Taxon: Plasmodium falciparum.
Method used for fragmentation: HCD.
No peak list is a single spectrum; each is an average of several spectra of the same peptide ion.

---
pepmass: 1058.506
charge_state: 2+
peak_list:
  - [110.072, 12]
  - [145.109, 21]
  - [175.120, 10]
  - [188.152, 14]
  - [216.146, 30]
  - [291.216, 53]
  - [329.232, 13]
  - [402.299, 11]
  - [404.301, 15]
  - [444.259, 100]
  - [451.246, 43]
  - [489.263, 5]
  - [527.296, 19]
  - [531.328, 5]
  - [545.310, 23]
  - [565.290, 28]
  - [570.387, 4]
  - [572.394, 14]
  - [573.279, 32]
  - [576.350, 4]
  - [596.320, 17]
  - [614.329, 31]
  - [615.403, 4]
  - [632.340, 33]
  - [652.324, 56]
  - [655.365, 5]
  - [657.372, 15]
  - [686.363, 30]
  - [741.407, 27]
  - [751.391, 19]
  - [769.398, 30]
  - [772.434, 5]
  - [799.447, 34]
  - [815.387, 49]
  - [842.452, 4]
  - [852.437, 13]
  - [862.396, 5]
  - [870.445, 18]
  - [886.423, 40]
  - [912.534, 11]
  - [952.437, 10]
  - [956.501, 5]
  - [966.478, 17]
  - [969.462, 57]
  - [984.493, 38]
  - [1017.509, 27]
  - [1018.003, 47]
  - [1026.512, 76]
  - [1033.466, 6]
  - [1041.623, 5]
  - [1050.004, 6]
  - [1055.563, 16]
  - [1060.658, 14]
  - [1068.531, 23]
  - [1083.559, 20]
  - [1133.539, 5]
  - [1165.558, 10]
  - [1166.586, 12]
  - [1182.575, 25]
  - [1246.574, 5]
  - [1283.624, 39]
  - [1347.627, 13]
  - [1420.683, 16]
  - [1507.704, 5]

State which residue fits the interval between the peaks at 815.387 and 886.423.
Gap of 71.036 observed, consistent with residue mass 71.037 for alanine (A).

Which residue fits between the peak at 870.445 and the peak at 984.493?
The separation is 114.048, consistent with asparagine (N) at residue mass 114.043.

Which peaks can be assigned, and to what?
  110.072 imm. H
  145.109 whole tag
  188.152 a1
  216.146 b1
  291.216 y1
  329.232 b2
  444.259 b3
  451.246 y2
  527.296 b4-H2O
  545.310 b4
  565.290 y3
  614.329 b5-H2O
  632.340 b5
  652.324 y4
  741.407 a6
  751.391 b6-H2O
  769.398 b6
  815.387 y5
  842.452 a7
  852.437 b7-H2O
  870.445 b7
  886.423 y6
  956.501 a8
  966.478 b8-H2O
  969.462 y7-CH4SO
  984.493 b8
  1026.512 precursor-CH4SO 2+
  1033.466 y7
  1050.004 precursor-NH3 2+
  1055.563 a9
  1068.531 y8-CH4SO
  1083.559 b9
  1166.586 b10-CH4SO
  1182.575 y9-CH4SO
  1246.574 y9
  1283.624 b11-H2O
  1347.627 y10
  1420.683 y11-CH4SO
  1507.704 y12-CH4SO

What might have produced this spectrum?
[+144.1021]-ALDTSHTNVM[+15.9949]AYSNC[+57.0215]K[+144.1021]
ID confidence: 0.99
Competing matches: n/a

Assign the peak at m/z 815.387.
At m/z 815.387 the ion is y5, which denotes the last 5 residues (YSNCK), charge 1+.

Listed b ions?
b1, b2, b3, b4, b5, b6, b7, b8 and b9.